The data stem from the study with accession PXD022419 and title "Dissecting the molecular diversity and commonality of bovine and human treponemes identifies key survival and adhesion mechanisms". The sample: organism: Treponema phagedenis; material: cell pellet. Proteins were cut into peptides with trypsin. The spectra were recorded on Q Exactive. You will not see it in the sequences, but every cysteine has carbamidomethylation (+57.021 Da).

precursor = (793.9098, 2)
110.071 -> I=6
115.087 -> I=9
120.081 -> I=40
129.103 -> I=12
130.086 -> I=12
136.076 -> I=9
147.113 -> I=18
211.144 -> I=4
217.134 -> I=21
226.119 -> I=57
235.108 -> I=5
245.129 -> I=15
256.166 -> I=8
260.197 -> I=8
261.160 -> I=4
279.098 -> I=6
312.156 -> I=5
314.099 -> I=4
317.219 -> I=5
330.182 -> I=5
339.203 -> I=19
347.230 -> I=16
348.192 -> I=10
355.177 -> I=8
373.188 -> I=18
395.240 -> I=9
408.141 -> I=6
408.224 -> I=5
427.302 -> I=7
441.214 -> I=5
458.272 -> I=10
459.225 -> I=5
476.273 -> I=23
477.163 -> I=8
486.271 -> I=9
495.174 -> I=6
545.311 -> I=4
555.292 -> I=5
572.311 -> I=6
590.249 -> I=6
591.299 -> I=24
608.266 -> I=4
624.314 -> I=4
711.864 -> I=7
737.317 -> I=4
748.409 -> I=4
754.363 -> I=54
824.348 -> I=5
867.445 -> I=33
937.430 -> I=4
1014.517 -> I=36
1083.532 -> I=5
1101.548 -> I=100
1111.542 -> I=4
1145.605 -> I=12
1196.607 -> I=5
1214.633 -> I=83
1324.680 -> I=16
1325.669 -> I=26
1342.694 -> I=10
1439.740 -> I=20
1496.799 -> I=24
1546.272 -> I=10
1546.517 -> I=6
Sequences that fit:
- FPQLSFIYDESIK, high
Elemental formula: C76H111N15O22
Theoretical neutral mass: 1585.8028 Da
Error: +1.4 ppm
Matched intensity: 80%
Backbone bonds with an ion: 12 of 12
Precursor neutral mass: 1585.805 Da
Stretches of unproven order: none
What each peak is: 1101.548 y9 | 1214.633 y10 | 226.119 internal-PQ | 754.363 y6 | 120.081 Imm-F | 1014.517 y8 | 867.445 y7 | 1325.669 y11-NH3 | 591.299 y5 | 476.273 y4 | 217.134 a2 | 1439.740 y12 | 339.203 internal-PQL | 147.113 y1 | 373.188 b3 | 347.230 y3 | 1324.680 y11-H2O | 245.129 b2 | 130.086 y1-NH3 | 129.103 y1-H2O | 348.192 internal-LSF | 1342.694 y11 | 136.076 Imm-Y | 486.271 b4 | 355.177 b3-H2O | 260.197 y2 | 711.864 y12-NH3++ | 279.098 internal-YD | 495.174 internal-YDES | 408.141 internal-YDE | 330.182 internal-LSF-H2O | 555.292 b5-H2O | 1083.532 y9-H2O | 235.108 internal-SF | 261.160 internal-FI | 1111.542 b9